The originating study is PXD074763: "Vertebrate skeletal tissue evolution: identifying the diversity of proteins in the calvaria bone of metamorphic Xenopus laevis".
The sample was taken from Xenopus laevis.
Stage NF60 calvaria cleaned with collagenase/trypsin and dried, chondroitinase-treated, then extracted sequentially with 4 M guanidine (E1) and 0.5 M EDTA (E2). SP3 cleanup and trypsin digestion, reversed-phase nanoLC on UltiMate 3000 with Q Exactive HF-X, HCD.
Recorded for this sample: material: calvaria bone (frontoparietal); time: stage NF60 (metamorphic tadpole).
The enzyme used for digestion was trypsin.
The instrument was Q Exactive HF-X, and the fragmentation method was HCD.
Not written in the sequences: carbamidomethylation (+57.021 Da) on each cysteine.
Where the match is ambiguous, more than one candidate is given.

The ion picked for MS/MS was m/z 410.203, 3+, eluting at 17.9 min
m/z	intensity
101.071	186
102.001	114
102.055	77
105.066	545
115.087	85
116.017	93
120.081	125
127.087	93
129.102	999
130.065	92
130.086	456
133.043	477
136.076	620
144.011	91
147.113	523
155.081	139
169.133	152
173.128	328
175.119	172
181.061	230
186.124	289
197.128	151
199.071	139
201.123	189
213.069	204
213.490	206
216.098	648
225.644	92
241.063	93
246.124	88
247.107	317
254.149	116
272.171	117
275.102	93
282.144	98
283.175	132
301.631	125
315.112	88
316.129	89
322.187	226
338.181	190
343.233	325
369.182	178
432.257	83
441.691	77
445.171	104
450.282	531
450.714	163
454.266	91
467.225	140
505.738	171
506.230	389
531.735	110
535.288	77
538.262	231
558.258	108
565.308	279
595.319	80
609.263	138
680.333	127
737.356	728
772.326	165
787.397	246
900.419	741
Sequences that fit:
1) LSQYGDDFRK, 0.99
Molecular formula: C54H81N15O18 | Calculated monoisotopic mass: 1227.5884 Da | Matched intensity: 48% | Cleavages seen: 8 of 9 | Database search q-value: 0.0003
Assignments: 101.071 imm(Q) | 120.081 imm(F) | 129.102 y1-H2O | 130.086 y1-NH3 | 136.076 imm(Y) | 147.113 y1 | 173.128 a2 | 201.123 b2 | 225.644 y3++ | 369.182 y6++ | 450.282 y3 | 450.714 y7++ | 505.738 y8-H2O++ | 506.230 y8-NH3++ | 558.258 y9++ | 565.308 y4 | 680.333 y5 | 737.356 y6 | 900.419 y7